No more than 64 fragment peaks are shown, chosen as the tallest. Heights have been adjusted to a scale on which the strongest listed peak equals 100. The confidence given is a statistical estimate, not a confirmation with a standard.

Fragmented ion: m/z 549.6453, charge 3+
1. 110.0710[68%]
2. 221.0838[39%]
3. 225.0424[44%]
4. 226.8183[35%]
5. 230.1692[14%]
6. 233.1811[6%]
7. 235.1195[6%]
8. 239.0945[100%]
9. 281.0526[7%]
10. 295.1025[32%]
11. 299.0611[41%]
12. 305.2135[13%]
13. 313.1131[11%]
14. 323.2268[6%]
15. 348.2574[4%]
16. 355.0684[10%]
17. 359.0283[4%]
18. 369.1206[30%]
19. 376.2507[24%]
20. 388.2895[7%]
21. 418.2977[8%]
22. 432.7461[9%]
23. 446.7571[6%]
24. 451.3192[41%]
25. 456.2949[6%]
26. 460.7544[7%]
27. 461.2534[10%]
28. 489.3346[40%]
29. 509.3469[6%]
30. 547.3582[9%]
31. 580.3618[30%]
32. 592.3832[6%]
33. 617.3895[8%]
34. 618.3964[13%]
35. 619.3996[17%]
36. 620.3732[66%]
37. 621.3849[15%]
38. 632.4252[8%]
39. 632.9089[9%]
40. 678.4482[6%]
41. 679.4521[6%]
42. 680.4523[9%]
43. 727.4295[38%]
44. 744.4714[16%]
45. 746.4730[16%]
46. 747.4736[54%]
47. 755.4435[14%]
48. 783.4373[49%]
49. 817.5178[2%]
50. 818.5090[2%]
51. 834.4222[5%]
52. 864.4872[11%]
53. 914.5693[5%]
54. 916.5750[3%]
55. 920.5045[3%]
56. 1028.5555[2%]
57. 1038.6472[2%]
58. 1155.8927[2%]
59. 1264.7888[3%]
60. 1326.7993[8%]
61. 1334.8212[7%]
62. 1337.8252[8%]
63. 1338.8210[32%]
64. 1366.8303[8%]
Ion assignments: 110.0710 is imm. H | 305.2135 is cleaved tag | 348.2574 is a1 | 376.2507 is b1 | 432.7461 is y4++ | 451.3192 is y1 | 460.7544 is b5++ | 489.3346 is b2 | 580.3618 is y2 | 592.3832 is a3 | 620.3732 is b3 | 727.4295 is y3 | 755.4435 is a4 | 783.4373 is b4 | 864.4872 is y4 | 920.5045 is b5
ID: (tmtpro)-AIMYHFEK(tmtpro), probability 99%
Formula: C65[13C]14H121N13[15N]4O18S
Theoretical neutral mass: 1645.9147 Da
Error: -0.4 ppm
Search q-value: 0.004
Organism: Bdellovibrio bacteriovorus
Observed mass: 1645.914 Da
Peptide ends: one end was not made by the enzyme

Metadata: Protease used: trypsin. MS instrument: Orbitrap Fusion Lumos.